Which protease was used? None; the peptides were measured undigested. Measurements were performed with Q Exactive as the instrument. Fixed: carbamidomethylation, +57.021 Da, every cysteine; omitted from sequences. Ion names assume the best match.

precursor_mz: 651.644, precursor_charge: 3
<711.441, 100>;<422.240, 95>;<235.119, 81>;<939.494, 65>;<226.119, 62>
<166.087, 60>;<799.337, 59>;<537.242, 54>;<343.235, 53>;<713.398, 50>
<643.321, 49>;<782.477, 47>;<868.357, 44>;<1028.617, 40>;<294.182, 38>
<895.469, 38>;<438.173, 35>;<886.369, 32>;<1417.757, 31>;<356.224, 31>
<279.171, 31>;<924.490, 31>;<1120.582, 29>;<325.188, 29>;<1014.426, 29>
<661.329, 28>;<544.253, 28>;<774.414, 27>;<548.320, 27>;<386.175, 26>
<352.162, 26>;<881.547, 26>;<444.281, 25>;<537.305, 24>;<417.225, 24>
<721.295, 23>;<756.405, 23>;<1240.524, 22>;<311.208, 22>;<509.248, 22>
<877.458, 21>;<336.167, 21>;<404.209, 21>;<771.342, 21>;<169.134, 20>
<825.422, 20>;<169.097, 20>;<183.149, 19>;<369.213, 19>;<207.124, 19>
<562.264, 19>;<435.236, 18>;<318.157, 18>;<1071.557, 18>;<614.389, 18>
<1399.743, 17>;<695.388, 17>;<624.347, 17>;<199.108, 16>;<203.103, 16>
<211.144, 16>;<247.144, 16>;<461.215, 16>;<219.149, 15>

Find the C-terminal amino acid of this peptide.
F = phenylalanine.

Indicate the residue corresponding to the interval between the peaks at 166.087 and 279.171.
They sit 113.084 apart, and that matches leucine or isoleucine (L/I) (residue mass 113.084).

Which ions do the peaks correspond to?
mz,ion
166.087,y(1)
279.171,y(2)
713.398,y(6)
939.494,y(8)
438.173,b(4)
537.242,b(5)
799.337,b(7)
886.369,b(8)
1014.426,b(9)
1240.524,b(11)
695.388,y(6)-H2O
868.357,b(8)-H2O
509.248,a(5)
771.342,a(7)
318.157,PHT-H2O internal
336.167,PHT internal
352.162,DHV internal
435.236,PHTV internal
461.215,PEPH internal
548.320,PHTVL internal
562.264,PEPHT internal
661.329,PEPHTV internal

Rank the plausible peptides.
* GQDHVDFSQPEPHTVLF - 0.99

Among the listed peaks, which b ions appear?
b4, b5, b7, b8, b9 and b11.

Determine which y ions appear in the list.
y1, y2, y6 and y8.

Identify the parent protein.
Semaphorin-7A (Sema7a, Q9QUR8, Mus musculus), residues 60 to 76.